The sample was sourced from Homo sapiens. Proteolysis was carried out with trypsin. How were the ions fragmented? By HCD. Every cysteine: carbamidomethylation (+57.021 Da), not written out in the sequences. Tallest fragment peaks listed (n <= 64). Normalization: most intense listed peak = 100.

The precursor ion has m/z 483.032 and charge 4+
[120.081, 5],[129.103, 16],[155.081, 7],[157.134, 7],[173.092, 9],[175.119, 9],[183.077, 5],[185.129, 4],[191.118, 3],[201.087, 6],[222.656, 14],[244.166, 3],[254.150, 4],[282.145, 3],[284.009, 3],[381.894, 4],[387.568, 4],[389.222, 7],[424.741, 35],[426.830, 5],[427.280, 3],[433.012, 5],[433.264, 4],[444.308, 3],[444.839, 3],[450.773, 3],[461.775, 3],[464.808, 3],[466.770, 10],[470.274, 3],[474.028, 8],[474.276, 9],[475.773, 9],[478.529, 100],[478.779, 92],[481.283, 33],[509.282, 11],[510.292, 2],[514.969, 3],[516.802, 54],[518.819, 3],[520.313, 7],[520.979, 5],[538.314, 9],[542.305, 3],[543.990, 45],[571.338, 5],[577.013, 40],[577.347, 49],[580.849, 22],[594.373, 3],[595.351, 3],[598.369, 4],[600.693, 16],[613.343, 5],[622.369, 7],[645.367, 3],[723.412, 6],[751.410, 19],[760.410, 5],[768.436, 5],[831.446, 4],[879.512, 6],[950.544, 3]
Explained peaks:
120.081	F immonium
157.134	AI-CO internal
173.092	a2
175.119	y1
183.077	b2-H2O
185.129	AI internal
201.087	b2
222.656	y3++
282.145	b3-H2O
387.568	y10+++
389.222	y6++
424.741	y7++
427.280	y3-NH3
433.012	y15++++
433.264	y15++++ M+1
444.308	y3
450.773	y16++++
470.274	ARLE internal
475.773	b9-H2O++
478.529	p-H2O++++
478.779	p-NH3++++
481.283	y8++
509.282	b5-H2O
516.802	y9++
520.313	y13+++
542.305	y4-NH3
543.990	y14+++
577.013	y15+++
577.347	y15+++ M+1
580.849	y10++
600.693	y16+++
613.343	y5-NH3
622.369	b6-H2O
645.367	y11++
751.410	b7-H2O
760.410	y6-NH3
831.446	y7-NH3
879.512	b8-H2O
950.544	b9-H2O
Rank 1: EAVARLEKAIAFADRLR
Reliability: 0.99
Modified residues: none | Calculated monoisotopic mass: 1928.0956 Da | Share of listed intensity explained: 84% | Bond coverage: 12 of 16 | Protein's organism: Homo sapiens | Stretches of unproven order: R5-L6, F12-D14, R15-L16